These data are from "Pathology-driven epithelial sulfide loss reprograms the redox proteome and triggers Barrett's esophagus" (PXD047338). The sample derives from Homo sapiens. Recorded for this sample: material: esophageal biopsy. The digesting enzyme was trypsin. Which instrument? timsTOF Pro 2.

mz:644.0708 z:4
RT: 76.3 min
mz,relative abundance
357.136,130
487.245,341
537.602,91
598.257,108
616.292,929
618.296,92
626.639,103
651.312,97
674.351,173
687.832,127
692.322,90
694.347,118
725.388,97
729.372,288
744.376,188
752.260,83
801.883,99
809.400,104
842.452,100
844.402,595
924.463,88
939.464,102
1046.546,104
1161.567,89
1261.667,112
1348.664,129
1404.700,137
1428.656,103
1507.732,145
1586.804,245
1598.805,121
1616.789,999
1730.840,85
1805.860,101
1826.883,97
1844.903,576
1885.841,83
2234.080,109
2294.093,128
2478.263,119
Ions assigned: 487.245 = y5, 616.292 = y6, 729.372 = y7, 844.402 = y8, 1046.546 = b10, 1161.567 = b11, 674.351 = b13^2+, 1404.700 = b14, 1616.789 = b16, 1844.903 = b18, 939.464 = y9-H2O, 694.347 = b14-NH3^2+, 1598.805 = b16-H2O, 1826.883 = b18-H2O, 357.136 = internal SGPD
Interpretation: LEGDLKGPHVDVSGPDIDIEGPEGK
Probability: 0.90
Runners-up: none
Modified residues: none
Elemental formula: C111H177N29O41
Error: -4.5 ppm
Bonds covered: 9 of 24
Order taken from the database: L1-V10, V12-S13, P15-D16, G21-K25